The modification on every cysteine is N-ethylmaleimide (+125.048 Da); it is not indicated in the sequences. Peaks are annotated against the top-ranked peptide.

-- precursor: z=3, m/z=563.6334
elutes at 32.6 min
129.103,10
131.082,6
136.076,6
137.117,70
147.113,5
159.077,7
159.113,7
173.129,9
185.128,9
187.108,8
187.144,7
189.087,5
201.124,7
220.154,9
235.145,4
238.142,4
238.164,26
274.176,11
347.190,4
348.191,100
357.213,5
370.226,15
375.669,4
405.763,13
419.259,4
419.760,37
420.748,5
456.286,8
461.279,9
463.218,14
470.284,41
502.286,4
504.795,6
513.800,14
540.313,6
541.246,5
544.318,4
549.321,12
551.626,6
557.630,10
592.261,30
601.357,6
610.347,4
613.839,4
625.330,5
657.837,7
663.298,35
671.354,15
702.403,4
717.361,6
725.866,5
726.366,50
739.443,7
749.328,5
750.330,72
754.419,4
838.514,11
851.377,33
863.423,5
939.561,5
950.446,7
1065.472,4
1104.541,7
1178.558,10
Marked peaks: y1 (185.13); y2 (348.19); y3 (463.22); y4 (592.26); y5 (663.30); y6 (750.33); y6^2 (375.67); y7 (851.38); y8 (950.45); y9 (1065.47); y10 (1178.56); y11^2 (657.84); y12^2 (726.37); b2 (238.16); b6 (739.44); b6^2 (370.23); b7 (838.51); b7^2 (419.76); b8 (939.56); b8^2 (470.28); b9^2 (513.80); b10^2 (549.32); b11^2 (613.84); b12^2 (671.35); y12-H2O^2 (717.36); b2-H2O (220.15); b3-H2O (357.21); b8-H2O^2 (461.28); b9-H2O^2 (504.80); b10-H2O^2 (540.31); p-H2O^3 (557.63); int(SA-CO) (131.08); int(SA) (159.08); int(VT-CO) (173.13); int(TS) (189.09); int(VT) (201.12); int(K[Label:13C(6)15N(2)]H) (274.18); int(HK[Label:13C(6)15N(2)]LD) (502.29); Imm-Y (136.08)
Match: TK[Label:13C(6)15N(2)]HK[Label:13C(6)15N(2)]LDVTSAEDYR[Label:13C(6)15N(4)] (confidence 0.98)
PTMs: a heavy SILAC label on K2, a heavy SILAC label on K4 and a heavy SILAC label on R14
Elemental formula: C53[13C]18H115N13[15N]8O25
Mass error: +2.6 ppm
Bond coverage: 12 of 13
Measured neutral mass: 1687.878 Da
Order not shown by the fragments: T1-K2

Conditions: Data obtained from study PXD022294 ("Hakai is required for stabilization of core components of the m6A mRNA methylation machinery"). The sample comes from Drosophila melanogaster. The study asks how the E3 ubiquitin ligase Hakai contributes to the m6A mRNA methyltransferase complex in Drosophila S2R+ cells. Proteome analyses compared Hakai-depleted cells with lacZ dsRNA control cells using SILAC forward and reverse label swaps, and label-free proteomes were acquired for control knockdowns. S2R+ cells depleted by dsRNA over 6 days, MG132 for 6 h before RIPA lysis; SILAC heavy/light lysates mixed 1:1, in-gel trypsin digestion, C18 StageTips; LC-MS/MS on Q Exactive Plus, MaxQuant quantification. Sample details: strain: S2R+; material: cells; silac mix: Hakai knockdown (heavy) vs lacZ control knockdown (light), forward. Proteins were digested with trypsin. Fragment spectra were generated by HCD and measured on Q Exactive Plus.